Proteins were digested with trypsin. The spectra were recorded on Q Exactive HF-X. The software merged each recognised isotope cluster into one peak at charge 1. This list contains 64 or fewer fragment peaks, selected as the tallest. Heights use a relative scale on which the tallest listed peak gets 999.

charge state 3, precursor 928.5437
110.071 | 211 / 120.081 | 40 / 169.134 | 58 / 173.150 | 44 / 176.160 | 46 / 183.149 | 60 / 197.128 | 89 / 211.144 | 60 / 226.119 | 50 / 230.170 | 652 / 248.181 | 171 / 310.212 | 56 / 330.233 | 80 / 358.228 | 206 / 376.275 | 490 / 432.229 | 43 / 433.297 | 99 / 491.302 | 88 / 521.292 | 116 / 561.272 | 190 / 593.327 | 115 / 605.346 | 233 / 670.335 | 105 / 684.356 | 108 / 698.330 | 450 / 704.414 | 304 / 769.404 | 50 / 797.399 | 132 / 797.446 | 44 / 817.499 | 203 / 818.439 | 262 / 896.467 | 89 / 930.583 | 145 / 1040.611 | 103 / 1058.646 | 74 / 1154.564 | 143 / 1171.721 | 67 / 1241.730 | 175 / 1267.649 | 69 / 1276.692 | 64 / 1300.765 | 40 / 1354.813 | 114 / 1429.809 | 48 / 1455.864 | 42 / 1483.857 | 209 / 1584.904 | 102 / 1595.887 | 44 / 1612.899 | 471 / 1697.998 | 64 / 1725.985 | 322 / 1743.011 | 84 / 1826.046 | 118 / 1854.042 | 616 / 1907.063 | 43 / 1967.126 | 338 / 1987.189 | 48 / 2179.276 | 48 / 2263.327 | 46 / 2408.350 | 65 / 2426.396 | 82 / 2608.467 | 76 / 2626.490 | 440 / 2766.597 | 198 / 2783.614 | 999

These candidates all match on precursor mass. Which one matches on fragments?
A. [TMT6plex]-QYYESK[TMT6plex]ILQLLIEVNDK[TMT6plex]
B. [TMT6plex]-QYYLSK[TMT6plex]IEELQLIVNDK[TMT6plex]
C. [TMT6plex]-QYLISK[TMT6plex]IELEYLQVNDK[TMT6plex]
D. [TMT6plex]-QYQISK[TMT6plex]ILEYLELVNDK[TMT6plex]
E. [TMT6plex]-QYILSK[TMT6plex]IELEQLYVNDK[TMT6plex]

B, sequence [TMT6plex]-QYYLSK[TMT6plex]IEELQLIVNDK[TMT6plex]. b and y ions matched: 14 for A, 27 for B, 11 for C, 13 for D and 11 for E.

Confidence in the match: 99%
Fragment assignments: {"230.170": "tag ion", "330.233": "a1", "358.228": "b1", "376.275": "y1", "491.302": "y2", "521.292": "b2", "605.346": "y3", "684.356": "b3", "704.414": "y4", "797.446": "b4", "817.499": "y5", "930.583": "y6", "1040.611": "b13++", "1058.646": "y7", "1171.721": "y8", "1241.730": "b6", "1300.765": "y9", "1354.813": "b7", "1429.809": "y10", "1455.864": "a8", "1483.857": "b8", "1584.904": "a9", "1612.899": "b9", "1697.998": "a10", "1725.985": "b10", "1826.046": "a11", "1854.042": "b11", "1967.126": "b12", "1987.189": "y13", "2179.276": "b14", "2263.327": "y15", "2408.350": "b16", "2426.396": "y16", "2783.614": "precursor"}